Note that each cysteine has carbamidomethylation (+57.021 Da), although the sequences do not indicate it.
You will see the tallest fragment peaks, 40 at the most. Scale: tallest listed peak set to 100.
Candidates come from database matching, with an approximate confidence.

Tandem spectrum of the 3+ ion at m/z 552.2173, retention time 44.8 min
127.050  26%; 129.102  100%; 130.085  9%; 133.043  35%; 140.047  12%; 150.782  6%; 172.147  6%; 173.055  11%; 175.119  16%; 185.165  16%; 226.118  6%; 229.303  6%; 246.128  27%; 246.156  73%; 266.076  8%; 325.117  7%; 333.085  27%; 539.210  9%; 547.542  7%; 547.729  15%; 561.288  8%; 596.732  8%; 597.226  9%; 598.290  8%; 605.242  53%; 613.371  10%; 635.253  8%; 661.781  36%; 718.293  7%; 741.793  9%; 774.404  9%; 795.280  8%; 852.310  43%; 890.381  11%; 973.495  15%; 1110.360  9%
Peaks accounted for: y1 (175.119) | y2 (246.156) | y5 (635.253) | y6 (795.280) | y7 (852.310) | y9 2+ (547.729) | y10 2+ (605.242) | y11 2+ (661.781) | y12 2+ (741.793) | b2 (173.055) | b3 (333.085) | y9-NH3 2+ (539.210) | y10-NH3 2+ (596.732) | immonium C(cam) (133.043)
Top candidate: GDCLDNKGCNCDAR (prob. 99%)
Error: +0.4 ppm; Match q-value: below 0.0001; Protein: Neurexin-4 (NEMVEDRAFT_v1g240263, A7RRW5); Protein positions: 602-615; Organism: Nematostella vectensis; Observed mass: 1653.630 Da; Residues the ladder does not order: G1-D2, N6-K7, N10-D12

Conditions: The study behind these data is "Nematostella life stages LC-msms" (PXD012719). This one is from Nematostella vectensis. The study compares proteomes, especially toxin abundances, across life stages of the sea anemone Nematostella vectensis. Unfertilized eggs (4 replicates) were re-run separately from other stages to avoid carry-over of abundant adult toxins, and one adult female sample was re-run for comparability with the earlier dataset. Proteins were subjected to digestion with trypsin. How were the spectra acquired? On Q Exactive, using HCD.